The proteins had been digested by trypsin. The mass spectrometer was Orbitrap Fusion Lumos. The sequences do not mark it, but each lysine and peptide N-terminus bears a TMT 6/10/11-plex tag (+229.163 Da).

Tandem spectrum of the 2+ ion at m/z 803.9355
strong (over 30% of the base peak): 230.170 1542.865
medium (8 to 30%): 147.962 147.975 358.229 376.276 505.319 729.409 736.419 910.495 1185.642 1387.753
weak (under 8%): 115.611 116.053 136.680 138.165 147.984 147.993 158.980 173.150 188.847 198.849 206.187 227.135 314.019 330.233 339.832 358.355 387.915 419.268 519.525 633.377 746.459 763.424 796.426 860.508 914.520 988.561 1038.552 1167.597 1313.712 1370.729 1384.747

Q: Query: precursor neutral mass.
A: Evaluating 2 × (m/z − 1.00728) gives 1605.856 Da.

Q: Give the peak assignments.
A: cleaved tag = 230.170; b1 = 358.229; y1 = 376.276; y8-CH4SO = 1185.642; b6-CH4SO = 910.495; y2 = 505.319; a1 = 330.233; y5 = 860.508; y3 = 633.377; b8-CH4SO = 1167.597; y4 = 746.459; y6 = 988.561; b7-CH4SO = 1038.552

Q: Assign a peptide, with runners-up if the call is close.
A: QM(+15.99)NQNLQEK
Estimated confidence: very strong

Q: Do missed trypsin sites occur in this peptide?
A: There are none.

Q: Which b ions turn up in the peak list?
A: b1.

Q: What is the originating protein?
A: Golgin B1 (GOLGB1, A0A8I3P7Z4), residues 1106 to 1114; the same sequence is also encoded elsewhere (other genes: 9).

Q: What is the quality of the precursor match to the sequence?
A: Theoretical m/z = 803.9348, thus error = +0.9 ppm.